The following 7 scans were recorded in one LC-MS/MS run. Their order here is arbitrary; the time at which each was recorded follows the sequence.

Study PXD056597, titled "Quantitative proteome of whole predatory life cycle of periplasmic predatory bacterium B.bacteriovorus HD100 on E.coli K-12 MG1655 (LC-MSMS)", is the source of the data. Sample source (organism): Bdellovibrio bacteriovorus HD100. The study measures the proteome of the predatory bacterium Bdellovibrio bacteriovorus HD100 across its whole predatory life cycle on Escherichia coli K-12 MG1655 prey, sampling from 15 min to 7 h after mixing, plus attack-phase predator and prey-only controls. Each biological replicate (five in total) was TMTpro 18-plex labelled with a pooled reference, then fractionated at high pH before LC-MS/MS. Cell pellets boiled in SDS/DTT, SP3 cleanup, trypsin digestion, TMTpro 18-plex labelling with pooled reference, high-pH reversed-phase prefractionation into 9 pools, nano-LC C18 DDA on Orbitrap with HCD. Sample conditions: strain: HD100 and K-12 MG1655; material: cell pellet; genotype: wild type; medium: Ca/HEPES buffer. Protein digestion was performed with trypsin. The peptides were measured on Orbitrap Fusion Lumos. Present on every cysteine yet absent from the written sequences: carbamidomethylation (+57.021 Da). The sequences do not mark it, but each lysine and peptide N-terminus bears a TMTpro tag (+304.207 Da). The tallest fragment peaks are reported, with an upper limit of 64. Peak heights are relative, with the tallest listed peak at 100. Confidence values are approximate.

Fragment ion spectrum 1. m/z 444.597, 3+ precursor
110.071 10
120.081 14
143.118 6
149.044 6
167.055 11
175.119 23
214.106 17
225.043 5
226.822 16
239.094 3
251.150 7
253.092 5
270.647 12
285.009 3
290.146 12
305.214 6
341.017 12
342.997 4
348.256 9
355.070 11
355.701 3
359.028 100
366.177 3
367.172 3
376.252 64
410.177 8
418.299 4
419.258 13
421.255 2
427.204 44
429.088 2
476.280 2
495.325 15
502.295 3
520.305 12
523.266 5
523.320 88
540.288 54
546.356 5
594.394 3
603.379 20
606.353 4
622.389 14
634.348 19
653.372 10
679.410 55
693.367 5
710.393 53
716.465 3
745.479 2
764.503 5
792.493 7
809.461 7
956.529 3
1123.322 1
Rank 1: AFVGILHDR [firm, 99%]
Peak labels:
y1: 175.119
y2: 290.146
y3: 427.204
y3++: 214.106
y4: 540.288
y4++: 270.647
y5: 653.372
y6: 710.393
y6++: 355.701
y7: 809.461
y8: 956.529
b1: 376.252
b2: 523.320
b3: 622.389
b4: 679.410
b5: 792.493
y3-NH3: 410.177
y4-NH3: 523.266
y6-NH3: 693.367
a1: 348.256
a2: 495.325
a3: 594.394
a5: 764.503
LH internal: 251.150
HD internal: 253.092
LHD internal: 366.177
GILH internal: 421.255
H immonium: 110.071
F immonium: 120.081
intact tag: 305.214
Retention time: 64.3 min

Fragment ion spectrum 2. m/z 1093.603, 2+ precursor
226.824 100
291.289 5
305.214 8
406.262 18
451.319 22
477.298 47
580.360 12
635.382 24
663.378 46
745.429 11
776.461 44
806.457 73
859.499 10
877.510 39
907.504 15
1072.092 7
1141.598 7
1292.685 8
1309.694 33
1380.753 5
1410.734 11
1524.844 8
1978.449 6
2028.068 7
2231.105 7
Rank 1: TAWLTPASFTPEEK [firm, 99%]
Peak labels:
y1: 451.319
y2: 580.360
y4: 806.457
y5: 907.504
y7: 1141.598
y9: 1309.694
y10: 1410.734
b1: 406.262
b2: 477.298
b3: 663.378
b4: 776.461
b5: 877.510
b10: 1380.753
b5-H2O: 859.499
a3: 635.382
intact tag: 305.214
Retention time: 82.7 min

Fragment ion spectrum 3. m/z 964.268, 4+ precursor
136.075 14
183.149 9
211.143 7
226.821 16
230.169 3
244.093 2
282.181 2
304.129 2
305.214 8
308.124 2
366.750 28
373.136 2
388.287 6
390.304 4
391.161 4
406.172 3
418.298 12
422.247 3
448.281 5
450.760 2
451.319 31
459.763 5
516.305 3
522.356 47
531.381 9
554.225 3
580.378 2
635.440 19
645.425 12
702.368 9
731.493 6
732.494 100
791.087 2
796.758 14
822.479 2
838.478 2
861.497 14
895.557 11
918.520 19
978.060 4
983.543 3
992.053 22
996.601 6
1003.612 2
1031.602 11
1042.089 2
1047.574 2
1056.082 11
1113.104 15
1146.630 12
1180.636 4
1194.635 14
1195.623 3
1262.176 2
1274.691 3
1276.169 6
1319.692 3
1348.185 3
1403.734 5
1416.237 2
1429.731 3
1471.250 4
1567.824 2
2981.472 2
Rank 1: ILNSEGLDQEFKQNYYSGYTYPLAK [firm, 99%]
Peak labels:
y1: 451.319
y2: 522.356
y3: 635.440
y4: 732.494
y4++: 366.750
y5: 895.557
y5++: 448.281
y6: 996.601
b1: 418.298
b2: 531.381
b3: 645.425
b5: 861.497
b6: 918.520
b7: 1031.602
b8: 1146.630
b9: 1274.691
b10: 1403.734
b12++: 992.053
b13++: 1056.082
b14++: 1113.104
b15++: 1194.635
b16++: 1276.169
b17++: 1319.692
b18++: 1348.185
b19++: 1429.731
b12-NH3++: 983.543
b13-NH3++: 1047.574
b20-H2O++: 1471.250
a1: 390.304
a7: 1003.612
PL-CO internal: 183.149
PL internal: 211.143
DQ internal: 244.093
PLA internal: 282.181
YSG internal: 308.124
DQE internal: 373.136
QNY internal: 406.172
FK internal: 580.378
FKQN internal: 822.479
KQNY internal: 838.478
Y immonium: 136.075
intact tag: 305.214
Retention time: 84.2 min

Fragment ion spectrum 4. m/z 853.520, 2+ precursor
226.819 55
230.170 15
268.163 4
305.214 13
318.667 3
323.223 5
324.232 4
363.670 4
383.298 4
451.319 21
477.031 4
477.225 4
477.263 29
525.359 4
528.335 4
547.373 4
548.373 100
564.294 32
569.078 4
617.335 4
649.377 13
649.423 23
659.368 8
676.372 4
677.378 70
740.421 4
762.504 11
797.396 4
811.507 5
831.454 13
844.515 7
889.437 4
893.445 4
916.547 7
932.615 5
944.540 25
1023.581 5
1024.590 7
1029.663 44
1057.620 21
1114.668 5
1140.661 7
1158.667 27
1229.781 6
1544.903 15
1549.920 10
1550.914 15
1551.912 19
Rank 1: GDSLPGLLTPK [firm, 99%]
Peak labels:
y1: 451.319
y2: 548.373
y3: 649.423
y4: 762.504
y6: 932.615
y7: 1029.663
y9: 1229.781
b2: 477.263
b3: 564.294
b4: 677.378
b6: 831.454
b7: 944.540
b8: 1057.620
b9: 1158.667
b4-H2O: 659.368
b9-H2O: 1140.661
a7: 916.547
parent-H2O++: 844.515
LPG internal: 268.163
intact tag: 305.214
Retention time: 76.0 min

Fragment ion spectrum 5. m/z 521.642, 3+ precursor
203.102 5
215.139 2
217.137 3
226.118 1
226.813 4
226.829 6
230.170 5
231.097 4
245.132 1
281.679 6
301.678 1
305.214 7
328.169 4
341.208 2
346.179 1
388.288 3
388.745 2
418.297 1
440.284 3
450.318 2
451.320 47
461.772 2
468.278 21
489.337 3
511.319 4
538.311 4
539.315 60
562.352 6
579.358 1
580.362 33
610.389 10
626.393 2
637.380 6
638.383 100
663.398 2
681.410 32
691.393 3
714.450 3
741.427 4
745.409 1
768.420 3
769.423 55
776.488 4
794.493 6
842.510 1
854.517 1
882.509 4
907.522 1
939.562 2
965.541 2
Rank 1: YAVMLTEK [firm, 99%]
Peak labels:
y1: 451.320
y2: 580.362
y3: 681.410
y3++: 341.208
y4: 794.493
b1: 468.278
b2: 539.315
b3: 638.383
b4: 769.423
b5: 882.509
y2-H2O: 562.352
y2-H2O++: 281.679
y3-H2O: 663.398
y4-H2O: 776.488
y4-H2O++: 388.745
y5-H2O: 907.522
b6-H2O: 965.541
a1: 440.284
a2: 511.319
a3: 610.389
a4: 741.427
a5: 854.517
TE-CO internal: 203.102
LT internal: 215.139
ML-CO internal: 217.137
TE internal: 231.097
ML internal: 245.132
MLT-H2O internal: 328.169
MLT internal: 346.179
intact tag: 305.214
Likely co-fragmented peptide: LAHPQLEALLR, charge 3, m/z 522.32; its peaks: b2 489.337, b3 626.393, y6 714.450, y7 842.510, y8 939.562
Retention time: 70.2 min

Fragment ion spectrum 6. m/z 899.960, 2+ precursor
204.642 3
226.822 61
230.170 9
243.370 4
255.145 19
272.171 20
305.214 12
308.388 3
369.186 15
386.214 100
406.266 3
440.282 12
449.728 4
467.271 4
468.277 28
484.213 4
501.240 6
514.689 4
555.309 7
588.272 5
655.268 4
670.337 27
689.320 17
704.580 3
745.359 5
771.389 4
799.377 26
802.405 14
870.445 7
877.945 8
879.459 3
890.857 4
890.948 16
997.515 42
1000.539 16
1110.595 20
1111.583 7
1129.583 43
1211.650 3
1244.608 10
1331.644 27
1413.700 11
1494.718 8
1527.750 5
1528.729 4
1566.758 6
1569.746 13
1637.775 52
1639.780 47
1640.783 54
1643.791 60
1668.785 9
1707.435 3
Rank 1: YSDEVVITSDNPR [firm, 99%]
Peak labels:
y2: 272.171
y3: 386.214
y4: 501.240
y5: 588.272
y6: 689.320
y7: 802.405
y9: 1000.539
y10: 1129.583
y11: 1244.608
y12: 1331.644
b1: 468.277
b2: 555.309
b3: 670.337
b4: 799.377
b6: 997.515
b7: 1110.595
b8: 1211.650
b10: 1413.700
b11: 1527.750
y2-NH3: 255.145
y3-NH3: 369.186
y4-NH3: 484.213
y10-H2O: 1111.583
a1: 440.282
a4: 771.389
parent-H2O++: 890.948
intact tag: 305.214
Retention time: 53.4 min

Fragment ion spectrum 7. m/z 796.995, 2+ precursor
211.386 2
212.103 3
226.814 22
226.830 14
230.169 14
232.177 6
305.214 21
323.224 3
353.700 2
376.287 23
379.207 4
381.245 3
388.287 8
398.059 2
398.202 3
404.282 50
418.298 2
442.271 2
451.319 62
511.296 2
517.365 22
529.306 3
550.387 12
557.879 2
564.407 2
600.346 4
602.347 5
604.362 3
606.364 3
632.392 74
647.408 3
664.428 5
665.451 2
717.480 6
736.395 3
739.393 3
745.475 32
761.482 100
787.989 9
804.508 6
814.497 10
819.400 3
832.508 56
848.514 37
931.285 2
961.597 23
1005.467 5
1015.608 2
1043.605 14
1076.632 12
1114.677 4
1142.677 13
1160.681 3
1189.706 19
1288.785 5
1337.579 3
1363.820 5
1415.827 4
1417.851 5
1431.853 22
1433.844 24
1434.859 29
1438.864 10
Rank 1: VLDLSPNVK [firm, 99%]
Peak labels:
y1: 451.319
y2: 550.387
y3: 664.428
y4: 761.482
y4++: 381.245
y5: 848.514
y6: 961.597
y7: 1076.632
y8: 1189.706
b1: 404.282
b2: 517.365
b3: 632.392
b4: 745.475
b5: 832.508
b7: 1043.605
b8: 1142.677
y3-NH3: 647.408
b5-H2O: 814.497
a1: 376.287
a4: 717.480
a5: 804.508
a7: 1015.608
a8: 1114.677
parent-H2O++: 787.989
PN internal: 212.103
SPNV internal: 398.202
intact tag: 305.214
Retention time: 72.8 min